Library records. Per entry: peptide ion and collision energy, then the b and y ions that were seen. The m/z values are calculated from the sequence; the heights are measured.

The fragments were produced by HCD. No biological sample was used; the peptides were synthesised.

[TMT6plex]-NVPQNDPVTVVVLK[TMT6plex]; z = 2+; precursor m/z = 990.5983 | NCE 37
(344.213 1000) "b1",
(376.276 410) "y1",
(443.282 920) "b2",
(489.360 350) "y2",
(540.334 30) "b3",
(588.428 280) "y3",
(668.393 80) "b4",
(687.497 230) "y4",
(769.461 30) "y12++",
(782.436 80) "b5",
(786.565 100) "y5",
(818.995 10) "y13++",
(887.613 150) "y6",
(897.463 510) "b6",
(986.681 20) "y7",
(994.516 10) "b7",
(1083.734 420) "y8",
(1093.584 50) "b8",
(1194.632 40) "b9",
(1198.761 50) "y9",
(1293.700 40) "b10",
(1312.804 40) "y10",
(1392.768 50) "b11",
(1440.862 10) "y11",
(1491.837 30) "b12",
(1537.915 160) "y12",
(1604.921 10) "b13"

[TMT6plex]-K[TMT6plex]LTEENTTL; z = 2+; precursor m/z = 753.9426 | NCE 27
(233.150 80) "y2",
(334.197 20) "y3",
(465.805 100) "b4++",
(530.326 150) "b5++",
(587.348 260) "b6++",
(587.428 30) "b1",
(637.871 860) "b7++",
(688.395 1000) "b8++",
(700.512 30) "b2",
(801.560 20) "b3",
(920.457 10) "y8",
(930.602 20) "b4",
(1059.645 30) "b5",
(1173.688 30) "b6",
(1274.736 20) "b7"

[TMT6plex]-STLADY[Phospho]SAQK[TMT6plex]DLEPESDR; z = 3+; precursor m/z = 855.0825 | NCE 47
(175.119 1000) "y1",
(290.146 100) "y2",
(317.202 400) "b1",
(377.178 340) "y3",
(418.250 470) "b2",
(506.221 30) "y4",
(531.334 310) "b3",
(602.371 230) "b4",
(603.273 780) "y5",
(717.398 480) "b5",
(732.316 60) "y6",
(845.400 320) "y7",
(960.428 100) "y8",
(1047.460 20) "b7",
(1118.497 30) "b8"

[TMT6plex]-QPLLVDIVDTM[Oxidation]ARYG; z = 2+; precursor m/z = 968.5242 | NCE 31
(358.229 1000) "b1",
(455.282 30) "b2",
(466.241 40) "y4",
(568.366 80) "b3",
(681.450 160) "b4",
(714.324 210) "y6",
(780.518 110) "b5",
(849.477 40) "b13++",
(895.545 210) "b6",
(1008.629 60) "b7",
(1041.503 130) "y9",
(1107.698 60) "b8",
(1156.530 60) "y10",
(1222.724 150) "b9",
(1255.599 40) "y11",
(1368.683 30) "y12",
(1578.820 180) "y14"

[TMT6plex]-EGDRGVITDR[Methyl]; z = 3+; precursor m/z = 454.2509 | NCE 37
(189.135 1000) "y1",
(304.162 80) "y2",
(344.185 150) "b4++",
(359.213 80) "b1",
(372.696 40) "b5++",
(405.209 320) "y3",
(415.746 230) "y7++",
(422.230 70) "b6++",
(478.772 30) "b7++",
(501.770 100) "y9++",
(518.293 400) "y4",
(529.296 50) "b8++",
(531.261 340) "b3",
(586.809 240) "b9++",
(617.362 30) "y5",
(674.383 170) "y6"

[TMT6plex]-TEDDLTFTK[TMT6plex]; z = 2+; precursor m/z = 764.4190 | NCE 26
(331.218 190) "b1",
(376.276 330) "y1",
(460.260 240) "b2",
(477.323 260) "y2",
(575.287 800) "b3",
(624.392 270) "y3",
(690.314 1000) "b4",
(725.440 290) "y4",
(803.398 240) "b5",
(838.524 790) "y5",
(904.446 190) "b6",
(953.551 610) "y6",
(1051.515 160) "b7",
(1068.578 200) "y7",
(1152.562 100) "b8",
(1197.620 130) "y8"